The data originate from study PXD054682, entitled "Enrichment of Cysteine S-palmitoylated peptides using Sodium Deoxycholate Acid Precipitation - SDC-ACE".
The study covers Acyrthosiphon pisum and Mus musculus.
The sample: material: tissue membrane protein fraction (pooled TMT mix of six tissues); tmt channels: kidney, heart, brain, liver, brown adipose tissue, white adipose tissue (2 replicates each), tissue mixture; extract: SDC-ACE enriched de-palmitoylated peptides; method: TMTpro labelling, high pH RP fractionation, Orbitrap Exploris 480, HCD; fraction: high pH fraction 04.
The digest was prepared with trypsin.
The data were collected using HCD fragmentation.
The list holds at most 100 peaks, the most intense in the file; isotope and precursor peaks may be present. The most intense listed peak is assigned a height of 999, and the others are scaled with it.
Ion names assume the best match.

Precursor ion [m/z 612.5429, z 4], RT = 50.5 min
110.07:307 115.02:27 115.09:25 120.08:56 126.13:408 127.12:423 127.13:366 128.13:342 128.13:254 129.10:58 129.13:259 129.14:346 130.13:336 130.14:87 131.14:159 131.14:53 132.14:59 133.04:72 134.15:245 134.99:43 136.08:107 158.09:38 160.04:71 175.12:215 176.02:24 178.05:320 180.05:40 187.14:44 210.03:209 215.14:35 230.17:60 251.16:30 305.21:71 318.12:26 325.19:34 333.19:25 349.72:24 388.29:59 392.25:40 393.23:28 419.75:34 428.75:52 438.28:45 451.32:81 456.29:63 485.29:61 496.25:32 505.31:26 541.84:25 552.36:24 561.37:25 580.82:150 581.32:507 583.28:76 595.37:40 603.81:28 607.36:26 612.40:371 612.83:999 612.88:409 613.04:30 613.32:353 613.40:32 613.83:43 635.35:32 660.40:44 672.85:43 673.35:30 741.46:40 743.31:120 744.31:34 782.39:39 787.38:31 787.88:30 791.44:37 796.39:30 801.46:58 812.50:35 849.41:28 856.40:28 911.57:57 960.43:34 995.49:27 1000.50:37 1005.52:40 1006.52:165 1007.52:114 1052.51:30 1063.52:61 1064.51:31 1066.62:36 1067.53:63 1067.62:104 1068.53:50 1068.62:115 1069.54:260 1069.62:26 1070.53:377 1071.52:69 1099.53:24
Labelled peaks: immonium H at 110.07, immonium F at 120.08, tag reporter at 126.13, tag reporter at 127.12, tag reporter at 127.13, tag reporter at 128.13, tag reporter at 128.13, tag reporter at 129.13, tag reporter at 129.14, tag reporter at 130.13, tag reporter at 130.14, tag reporter at 131.14, tag reporter at 131.14, tag reporter at 132.14, immonium C(cam) at 133.04, tag reporter at 134.15, immonium Y at 136.08, y1-NH3 at 158.09, y1 at 175.12, intact tag at 305.21, y3 at 333.19, b1 at 392.25, y4 at 496.25, y5 at 583.28, b9^2 at 672.85, b9^2 isotope at 673.35, y6 at 743.31, y6 isotope at 744.31, b11-H2O^2 at 787.38, b11-H2O^2 isotope at 787.88, b11^2 at 796.39, y7 at 856.40
First choice: [TMTpro]-SHTGERPFQC[Carbamidomethyl]SLC[Carbamidomethyl]SYASR, high
Mods: a TMTpro tag on the N-terminus, carbamidomethylation on C10 and carbamidomethylation on C13
Monoisotopic mass: 2446.1443 Da
From protein: Transcriptional repressor CTCF (Ctcf, Q61164)
Protein positions: 372-389
Taxon: Mus musculus